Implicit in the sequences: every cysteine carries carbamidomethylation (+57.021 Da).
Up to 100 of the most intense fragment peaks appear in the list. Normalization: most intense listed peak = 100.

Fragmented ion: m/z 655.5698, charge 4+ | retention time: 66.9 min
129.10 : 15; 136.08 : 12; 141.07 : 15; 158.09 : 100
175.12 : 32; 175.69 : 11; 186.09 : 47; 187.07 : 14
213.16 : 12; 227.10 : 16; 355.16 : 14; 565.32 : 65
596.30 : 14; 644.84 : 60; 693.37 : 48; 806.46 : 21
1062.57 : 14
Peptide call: NAGEIGEM(+15.99)K(+114.04)DGVPEGAQLQGPVHR 0.90
Molecular formula: C108H175N35O39S | Mass error: -0.2 ppm | Matched intensity: 87% | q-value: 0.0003 | Measured neutral mass: 2618.250 Da | Residues whose order the peaks leave open: N1-A2, G3-V12, P13-E14, G15-Q17, G20-H23
What each peak is: 158.09 (a2), 175.12 (y1), 186.09 (b2), 187.07 (int(GE)), 227.10 (int(PE)), 355.16 (int(PEGA)), 565.32 (y5), 596.30 (int(PEGAQL)), 644.84 (y12^2), 693.37 (y6), 806.46 (y7), 1062.57 (y10)

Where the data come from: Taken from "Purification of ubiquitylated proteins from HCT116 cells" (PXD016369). The sample was prepared from Homo sapiens. Digest: trypsin. Mass spectrometer used: Q Exactive.